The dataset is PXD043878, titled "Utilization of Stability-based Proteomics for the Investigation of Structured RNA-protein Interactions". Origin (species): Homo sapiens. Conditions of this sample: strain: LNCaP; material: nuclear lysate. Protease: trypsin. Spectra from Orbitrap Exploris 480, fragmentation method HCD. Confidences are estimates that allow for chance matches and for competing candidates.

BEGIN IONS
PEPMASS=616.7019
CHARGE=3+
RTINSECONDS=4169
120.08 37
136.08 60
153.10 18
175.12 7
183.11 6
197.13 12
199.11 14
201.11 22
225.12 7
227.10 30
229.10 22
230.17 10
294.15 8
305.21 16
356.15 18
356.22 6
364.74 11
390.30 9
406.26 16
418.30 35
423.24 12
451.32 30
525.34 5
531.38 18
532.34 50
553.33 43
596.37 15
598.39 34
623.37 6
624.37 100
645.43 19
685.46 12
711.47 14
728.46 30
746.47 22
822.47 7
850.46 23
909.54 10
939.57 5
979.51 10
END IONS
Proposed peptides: {"[+304.2071]-LNITYPMLFK[+304.2071]": "99%"}
Modifications: a TMTpro tag on the N-terminus and a TMTpro tag on K10
Matched intensity: 50%
Cleavages seen: 8 of 9
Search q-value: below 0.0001
From protein: Ubiquitin recognition factor in ER-associated degradation protein 1 (UFD1, Q92890)
Location: 59-68
Order not shown by the fragments: P6-M7
Fragment annotation:
m/z 120.08: immonium F
m/z 136.08: immonium Y
m/z 201.11: int. PM-CO
m/z 229.10: int. PM
m/z 305.21: whole tag
m/z 390.30: a1
m/z 418.30: b1
m/z 451.32: y1
m/z 532.34: b2
m/z 598.39: y2
m/z 645.43: b3
m/z 711.47: y3
m/z 728.46: b4-H2O
m/z 746.47: b4
m/z 909.54: b5
m/z 939.57: y5